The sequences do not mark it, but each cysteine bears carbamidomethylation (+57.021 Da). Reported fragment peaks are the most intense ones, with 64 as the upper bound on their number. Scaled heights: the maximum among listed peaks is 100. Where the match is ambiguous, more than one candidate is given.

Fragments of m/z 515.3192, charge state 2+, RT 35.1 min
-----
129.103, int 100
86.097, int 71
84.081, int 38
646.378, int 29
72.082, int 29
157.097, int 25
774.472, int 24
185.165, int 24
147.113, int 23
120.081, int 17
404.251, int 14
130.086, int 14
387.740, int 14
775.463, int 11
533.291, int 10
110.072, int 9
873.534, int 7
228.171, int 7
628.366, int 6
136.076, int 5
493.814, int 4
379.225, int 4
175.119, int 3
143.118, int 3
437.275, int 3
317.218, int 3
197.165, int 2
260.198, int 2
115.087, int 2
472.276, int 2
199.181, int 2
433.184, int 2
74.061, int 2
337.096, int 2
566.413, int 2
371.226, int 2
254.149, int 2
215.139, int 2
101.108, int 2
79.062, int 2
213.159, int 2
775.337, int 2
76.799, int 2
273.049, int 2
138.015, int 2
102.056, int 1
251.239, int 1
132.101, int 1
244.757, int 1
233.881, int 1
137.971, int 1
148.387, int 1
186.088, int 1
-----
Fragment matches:
147.113: y1
260.198: y2
317.218: y3
404.251: y4
533.291: y5
646.378: y6
774.472: y7
387.740: y7^2
873.534: y8
437.275: y8^2
157.097: b1
130.086: y1-17
628.366: y6-18
379.225: y7-17^2
129.103: a1
228.171: a2
72.082: immonium V
84.081: immonium K-17
86.097: immonium L/I
101.108: immonium K
102.056: immonium E
Sequences that fit:
  [Carbamyl]-LVKLESGLK (confidence 0.99)
Mods: carbamylation on the N-terminus | Calculated monoisotopic mass: 1028.6230 Da | Mass error: +0.8 ppm | Share of listed intensity explained: 78% | Cleavages seen: 8 of 8 | Source protein: Hydroxyacylglutathione hydrolase, mitochondrial (HAGH, Q16775) | Measured neutral mass: 1028.624 Da | Stretches of unproven order: none

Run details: This one is from Homo sapiens. The sample: material: lung tissue; clinical group: adjacent non-tumor lung; method: label-free LC-MS/MS, Q Exactive, basic reversed-phase fractionation; fraction: bRPLC fraction 08. Protein cleavage by trypsin. Fragmentation was done with HCD.